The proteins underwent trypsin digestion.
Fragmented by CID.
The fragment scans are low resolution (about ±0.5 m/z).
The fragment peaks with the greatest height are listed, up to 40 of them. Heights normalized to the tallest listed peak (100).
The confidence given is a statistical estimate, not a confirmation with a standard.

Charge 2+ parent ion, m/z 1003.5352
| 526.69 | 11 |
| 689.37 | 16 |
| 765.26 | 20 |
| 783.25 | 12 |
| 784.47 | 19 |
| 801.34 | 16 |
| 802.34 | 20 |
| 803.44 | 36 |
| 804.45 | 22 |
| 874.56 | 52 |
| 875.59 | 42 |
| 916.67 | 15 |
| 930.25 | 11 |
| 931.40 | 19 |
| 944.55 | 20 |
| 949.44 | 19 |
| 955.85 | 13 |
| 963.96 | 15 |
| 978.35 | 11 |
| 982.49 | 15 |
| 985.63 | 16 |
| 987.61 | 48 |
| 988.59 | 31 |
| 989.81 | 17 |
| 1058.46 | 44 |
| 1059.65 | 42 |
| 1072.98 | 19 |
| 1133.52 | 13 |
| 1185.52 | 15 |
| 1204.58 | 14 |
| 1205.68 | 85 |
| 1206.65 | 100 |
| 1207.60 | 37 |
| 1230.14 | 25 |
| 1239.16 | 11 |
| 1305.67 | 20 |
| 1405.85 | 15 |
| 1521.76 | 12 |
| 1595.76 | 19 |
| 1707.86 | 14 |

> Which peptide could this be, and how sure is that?
ELDQDTVFALANYILFK[Label:13C(6)]
P(correct): 0.99
Runners-up: none found

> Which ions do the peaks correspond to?
689.37 is y5, 783.25 is b7-H2O, 801.34 is b7, 803.44 is y6, 804.45 is y6 13C, 874.56 is y7, 931.40 is b8-NH3, 987.61 is y8, 988.59 is y8 13C, 1058.46 is y9, 1185.52 is b11-H2O, 1205.68 is y10, 1405.85 is y12

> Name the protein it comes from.
Alpha-1-antitrypsin 1-2 (Serpina1b, P22599), residues 193 to 209; it is shared, with other genes numbering 1.

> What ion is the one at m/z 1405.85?
The signal at m/z 1405.85 corresponds to y12, namely the last 12 residues (TVFALANYILFK), charge 1+.

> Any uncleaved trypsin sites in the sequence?
Zero missed sites.